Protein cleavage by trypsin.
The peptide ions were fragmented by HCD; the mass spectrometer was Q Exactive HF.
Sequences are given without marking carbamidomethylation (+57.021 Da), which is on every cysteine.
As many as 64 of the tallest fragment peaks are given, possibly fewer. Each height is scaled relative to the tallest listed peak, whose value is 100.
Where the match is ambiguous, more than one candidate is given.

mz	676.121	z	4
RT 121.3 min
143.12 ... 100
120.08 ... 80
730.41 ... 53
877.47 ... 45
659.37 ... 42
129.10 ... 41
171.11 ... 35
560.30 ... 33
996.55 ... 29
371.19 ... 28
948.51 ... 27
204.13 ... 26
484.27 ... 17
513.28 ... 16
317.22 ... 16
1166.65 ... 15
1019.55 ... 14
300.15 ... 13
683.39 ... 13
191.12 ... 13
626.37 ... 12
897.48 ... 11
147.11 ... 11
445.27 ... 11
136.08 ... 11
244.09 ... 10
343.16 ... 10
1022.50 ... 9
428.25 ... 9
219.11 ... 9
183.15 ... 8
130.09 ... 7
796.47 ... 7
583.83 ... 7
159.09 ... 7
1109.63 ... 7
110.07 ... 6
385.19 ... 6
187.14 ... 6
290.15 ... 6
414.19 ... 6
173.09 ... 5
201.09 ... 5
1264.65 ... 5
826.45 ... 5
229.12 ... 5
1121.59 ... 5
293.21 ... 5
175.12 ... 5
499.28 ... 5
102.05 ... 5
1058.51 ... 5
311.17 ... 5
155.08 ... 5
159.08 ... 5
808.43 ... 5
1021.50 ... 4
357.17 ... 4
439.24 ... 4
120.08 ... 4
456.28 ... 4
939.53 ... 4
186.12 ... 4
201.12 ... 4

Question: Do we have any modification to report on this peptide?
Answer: Nope.

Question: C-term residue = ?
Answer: Lysine, symbol K.

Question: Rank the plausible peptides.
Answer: AVEAIKPGMVLGLGTGSTAAFAVDQIGK (high, 99%)

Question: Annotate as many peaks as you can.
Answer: 102.05 immonium E, 120.08 immonium F, 129.10 y1-H2O, 130.09 y1-NH3, 143.12 a2, 147.11 y1, 155.08 int(PG), 159.08 int(GT), 171.11 b2, 173.09 int(TA), 186.12 y2-H2O, 191.12 int(AF-CO), 201.09 int(EA), 201.12 int(VE-CO), 204.13 y2, 219.11 int(AF), 229.12 int(VE), 244.09 int(DQ), 290.15 int(AAF), 300.15 b3, 317.22 y3, 343.16 int(VDQ), 357.17 int(DQI), 371.19 b4, 385.19 int(PGMV), 414.19 int(AVDQ), 428.25 y4-NH3, 439.24 y8++, 445.27 y4, 456.28 a5, 484.27 b5, 560.30 y5, 583.83 b12++, 659.37 y6, 730.41 y7, 877.47 y8, 897.48 b9, 948.51 y9, 996.55 b10, 1019.55 y10, 1109.63 b11, 1166.65 b12, 1264.65 y13

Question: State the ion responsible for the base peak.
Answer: m/z 143.12 is due to a2, that is, the first 2 residues (AV), charge 1+, minus CO.

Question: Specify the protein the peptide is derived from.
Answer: Probable ribose-5-phosphate isomerase 3, chloroplastic (RPI3, Q9S726, Arabidopsis thaliana), residues 56 to 83; number of other genes with the same peptide: 1.